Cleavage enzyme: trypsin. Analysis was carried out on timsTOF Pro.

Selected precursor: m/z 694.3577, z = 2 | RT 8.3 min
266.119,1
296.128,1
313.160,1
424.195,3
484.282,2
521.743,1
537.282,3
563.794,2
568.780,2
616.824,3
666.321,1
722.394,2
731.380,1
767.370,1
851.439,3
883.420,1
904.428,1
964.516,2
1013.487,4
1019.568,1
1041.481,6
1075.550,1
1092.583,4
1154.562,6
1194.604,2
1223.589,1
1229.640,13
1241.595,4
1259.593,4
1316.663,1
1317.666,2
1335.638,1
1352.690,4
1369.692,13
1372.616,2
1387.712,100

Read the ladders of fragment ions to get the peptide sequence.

Precursor at m/z 694.3577 and 2+, hence neutral mass 1386.701 Da.

The y series goes from the C-terminus, and its starting value is water plus a proton (19.018):
y? 484.282: +465.264 = unidentified residues
y? 722.394: +238.112 = possibly H + T
y? 851.439: +129.045 = E
y? 964.516: +113.077 = L/I
y? 1092.583: +128.067 = Q
y? 1229.640: +137.057 = H
y? 1316.663: +87.023 = S
Whole peptide (MH+) minus the last y ion: 71.05 = A

Starting from a proton (1.007), the b series reads from the N-terminus:
b? 424.195: +423.188 = unidentified residues
b? 537.282: +113.087 = L/I
b? 666.321: +129.039 = E
b? 767.370: +101.049 = T
b? 904.428: +137.058 = H
b? 1041.481: +137.053 = H
b? 1154.562: +113.081 = L/I
b? 1241.595: +87.033 = S
MH+ - H2O - last b ion: 128.10 = K

matched_peptide = ASHQIETHHLSK; calculated_mass = 1386.700 Da. Caveat: nothing in these steps tells L from I.

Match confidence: good
Alternative assignments: SAHQIETHHLSK (speculative)
Assigned peaks, taking the likeliest candidate: b4 = 424.20 | y4 = 484.28 | b5 = 537.28 | b10-H2O(2+) = 568.78 | b6 = 666.32 | y6 = 722.39 | b7 = 767.37 | y7 = 851.44 | b8 = 904.43 | y8 = 964.52 | a9 = 1013.49 | b9 = 1041.48 | y9-NH3 = 1075.55 | y9 = 1092.58 | b10 = 1154.56 | b11-H2O = 1223.59 | y10 = 1229.64 | b11 = 1241.60 | y11 = 1316.66 | y11 iso1 = 1317.67 | precursor = 1387.71